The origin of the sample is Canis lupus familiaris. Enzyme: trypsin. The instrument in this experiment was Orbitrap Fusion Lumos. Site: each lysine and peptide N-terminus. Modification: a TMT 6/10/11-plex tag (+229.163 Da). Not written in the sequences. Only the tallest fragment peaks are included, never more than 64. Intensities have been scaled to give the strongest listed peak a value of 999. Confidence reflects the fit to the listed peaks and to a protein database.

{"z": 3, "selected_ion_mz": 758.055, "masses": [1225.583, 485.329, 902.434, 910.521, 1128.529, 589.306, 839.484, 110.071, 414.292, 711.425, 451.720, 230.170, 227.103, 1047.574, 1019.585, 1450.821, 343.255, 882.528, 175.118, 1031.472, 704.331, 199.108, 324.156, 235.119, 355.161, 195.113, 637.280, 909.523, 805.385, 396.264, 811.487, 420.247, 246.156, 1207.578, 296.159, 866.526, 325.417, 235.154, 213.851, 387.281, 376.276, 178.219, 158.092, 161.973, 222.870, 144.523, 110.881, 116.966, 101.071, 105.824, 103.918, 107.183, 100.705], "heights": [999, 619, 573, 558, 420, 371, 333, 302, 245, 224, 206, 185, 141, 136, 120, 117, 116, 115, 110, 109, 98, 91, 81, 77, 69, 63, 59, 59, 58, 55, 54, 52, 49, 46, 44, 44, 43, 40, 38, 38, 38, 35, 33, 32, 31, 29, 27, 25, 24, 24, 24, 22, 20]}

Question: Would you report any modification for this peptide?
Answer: None.

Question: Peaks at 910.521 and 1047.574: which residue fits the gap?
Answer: For a gap of 137.053, the match is histidine (H), with residue mass 137.059.

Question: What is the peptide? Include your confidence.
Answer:
1. LAAPEQAHPPEPTDSANAAR, probability 0.99

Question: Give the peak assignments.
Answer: 175.118 (y1); 246.156 (y2); 589.306 (y6); 704.331 (y7); 805.385 (y8); 902.434 (y9); 451.720 (y9++); 1031.472 (y10); 1128.529 (y11); 1225.583 (y12); 343.255 (b1); 414.292 (b2); 485.329 (b3); 711.425 (b5); 839.484 (b6); 910.521 (b7); 1047.574 (b8); 158.092 (y1-NH3); 1207.578 (y12-H2O); 811.487 (a6); 882.528 (a7); 1019.585 (a8); 195.113 (internal-PP); 199.108 (internal-PT); 227.103 (internal-PE); 235.119 (internal-HP); 324.156 (internal-PPE); 355.161 (internal-PEQ); 637.280 (internal-PPEPTD); 101.071 (immonium Q); 110.071 (immonium H); 230.170 (cleaved tag)